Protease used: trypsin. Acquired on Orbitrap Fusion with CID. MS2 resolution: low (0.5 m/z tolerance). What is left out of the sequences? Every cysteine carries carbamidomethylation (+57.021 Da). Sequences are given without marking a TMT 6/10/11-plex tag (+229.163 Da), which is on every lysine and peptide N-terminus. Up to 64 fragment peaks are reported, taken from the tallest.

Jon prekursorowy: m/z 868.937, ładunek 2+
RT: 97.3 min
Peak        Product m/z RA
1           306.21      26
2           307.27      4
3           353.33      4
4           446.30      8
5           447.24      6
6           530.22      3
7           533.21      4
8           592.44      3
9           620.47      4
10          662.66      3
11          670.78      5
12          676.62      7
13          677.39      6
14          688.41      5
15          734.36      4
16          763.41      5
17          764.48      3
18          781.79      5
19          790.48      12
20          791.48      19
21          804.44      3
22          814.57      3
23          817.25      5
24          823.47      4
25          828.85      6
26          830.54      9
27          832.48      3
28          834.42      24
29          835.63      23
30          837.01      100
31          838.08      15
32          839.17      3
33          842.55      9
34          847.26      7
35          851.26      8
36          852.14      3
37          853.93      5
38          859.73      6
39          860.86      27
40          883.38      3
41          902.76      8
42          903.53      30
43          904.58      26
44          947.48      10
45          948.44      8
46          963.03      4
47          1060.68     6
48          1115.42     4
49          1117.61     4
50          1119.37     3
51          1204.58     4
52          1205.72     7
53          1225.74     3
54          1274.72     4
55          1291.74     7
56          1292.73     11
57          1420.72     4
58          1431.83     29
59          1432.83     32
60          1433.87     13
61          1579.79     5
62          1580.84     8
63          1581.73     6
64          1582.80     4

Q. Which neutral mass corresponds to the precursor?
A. Multiplying (m/z − 1.00728) by 2 gives a neutral mass of 1735.859 Da.

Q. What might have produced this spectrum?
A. SESSGILPNTTDMR
ID confidence: 99%
Close rivals: nothing close

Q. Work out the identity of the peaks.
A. b12 M+1 at 1432.83; b7 at 903.53; b12 at 1431.83; p-NH3++ at 860.86; y2 at 306.21; y7 at 834.42; b6 at 790.48; y8 at 947.48; b2 at 446.30; y8 M+1 at 948.44; y12 at 1291.74; b5 at 677.39; y9 at 1060.68; y11 at 1204.58; b3 at 533.21; y12-NH3 at 1274.72; y13 at 1420.72; b4 at 620.47; y10 at 1117.61; a4 at 592.44